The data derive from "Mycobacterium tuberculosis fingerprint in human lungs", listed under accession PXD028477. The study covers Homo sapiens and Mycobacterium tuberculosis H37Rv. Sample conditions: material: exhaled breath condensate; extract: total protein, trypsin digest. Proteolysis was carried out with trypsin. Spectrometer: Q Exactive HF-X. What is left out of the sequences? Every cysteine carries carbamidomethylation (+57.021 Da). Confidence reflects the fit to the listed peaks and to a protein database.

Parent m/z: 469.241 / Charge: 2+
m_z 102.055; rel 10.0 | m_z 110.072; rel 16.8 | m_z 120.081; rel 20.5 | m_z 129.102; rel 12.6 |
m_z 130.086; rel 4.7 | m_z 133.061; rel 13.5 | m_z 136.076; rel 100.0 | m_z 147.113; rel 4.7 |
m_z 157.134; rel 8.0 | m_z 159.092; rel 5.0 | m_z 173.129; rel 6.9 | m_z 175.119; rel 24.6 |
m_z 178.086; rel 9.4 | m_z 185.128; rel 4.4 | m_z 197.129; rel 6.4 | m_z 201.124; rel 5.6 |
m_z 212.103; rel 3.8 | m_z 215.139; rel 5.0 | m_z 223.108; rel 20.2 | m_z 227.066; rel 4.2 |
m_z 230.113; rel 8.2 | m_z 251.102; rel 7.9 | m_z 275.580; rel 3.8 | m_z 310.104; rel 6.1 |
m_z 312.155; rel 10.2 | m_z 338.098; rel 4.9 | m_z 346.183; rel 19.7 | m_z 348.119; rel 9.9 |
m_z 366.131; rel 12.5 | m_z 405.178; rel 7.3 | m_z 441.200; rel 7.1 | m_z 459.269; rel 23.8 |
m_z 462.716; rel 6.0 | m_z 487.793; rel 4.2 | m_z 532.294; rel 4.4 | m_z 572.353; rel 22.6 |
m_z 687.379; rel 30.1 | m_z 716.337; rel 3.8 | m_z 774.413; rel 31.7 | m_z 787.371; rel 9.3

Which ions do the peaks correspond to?
y1+	175.12
y3+	346.18
y4+	459.27
y5+	572.35
y6+	687.38
y7+	774.41
b2+	251.10
b3+	366.13
b3-H2O+	348.12
a2+	223.11
imm. Y	136.08

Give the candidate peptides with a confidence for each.
YSDLIGNR, 99%

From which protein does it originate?
Mce-family protein Mce1B (mce1B, O07414, Mycobacterium tuberculosis), residues 99 to 106.

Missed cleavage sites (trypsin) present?
Zero missed sites.

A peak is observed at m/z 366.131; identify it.
The ion at m/z 366.131 is b3+, corresponding to the first 3 residues (YSD), charge 1+.

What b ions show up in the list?
b2 and b3.